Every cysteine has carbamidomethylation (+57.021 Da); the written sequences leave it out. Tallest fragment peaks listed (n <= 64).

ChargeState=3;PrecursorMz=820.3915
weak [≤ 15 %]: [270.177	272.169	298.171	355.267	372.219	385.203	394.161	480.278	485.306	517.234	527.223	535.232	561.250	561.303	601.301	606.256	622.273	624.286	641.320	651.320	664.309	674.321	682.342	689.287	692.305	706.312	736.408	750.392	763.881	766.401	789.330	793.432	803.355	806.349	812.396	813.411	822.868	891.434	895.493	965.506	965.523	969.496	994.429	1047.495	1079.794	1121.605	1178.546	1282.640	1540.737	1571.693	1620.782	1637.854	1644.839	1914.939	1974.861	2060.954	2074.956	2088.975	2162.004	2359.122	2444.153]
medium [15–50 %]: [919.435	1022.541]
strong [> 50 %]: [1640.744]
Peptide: TPVSCFNIQMCVGATGHNIPQK
Confidence: 0.99
Modified residues: only the fixed ones
Elemental formula: C104H167N31O32S3
Theoretical neutral mass: 2458.1556 Da
Precursor mass error: -1.2 ppm
Matched intensity: 43%
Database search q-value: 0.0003
Protein: Integrin alpha-IIb (ITGA2B, P08514)
Position in protein: 511-532
Protein's organism: Homo sapiens
Order not shown by the fragments: T1-V3, A14-T15, H17-N18, P20-K22
Explained peaks: 1022.541 y10, 919.435 b8, 2162.004 y19, 806.349 b7, 1047.495 b9, 1974.861 b18, 793.432 y7, 372.219 y3, 1121.605 y11, 485.306 y4, 1540.737 y14, 270.177 a3, 385.203 b4, 736.408 y6, 891.434 a8, 664.309 a6, 692.305 b6, 527.223 b5-H2O, 298.171 b3, 641.320 y12++, 965.523 y9, 2074.956 y18, 561.303 y11++, 1178.546 b10, 1914.939 y17, 535.232 int. CFNI, 789.330 b7-NH3

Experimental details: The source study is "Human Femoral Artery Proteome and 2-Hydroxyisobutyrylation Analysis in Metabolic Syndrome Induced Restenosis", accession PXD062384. The specimen is from Homo sapiens. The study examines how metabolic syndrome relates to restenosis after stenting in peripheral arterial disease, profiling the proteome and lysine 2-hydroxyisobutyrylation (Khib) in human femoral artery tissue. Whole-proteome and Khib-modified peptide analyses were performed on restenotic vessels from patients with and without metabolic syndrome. The peptides result from digestion with trypsin. The measurements were made on timsTOF Pro. Processing: isotope clusters collapsed and converted to charge 1; other peaks left as measured.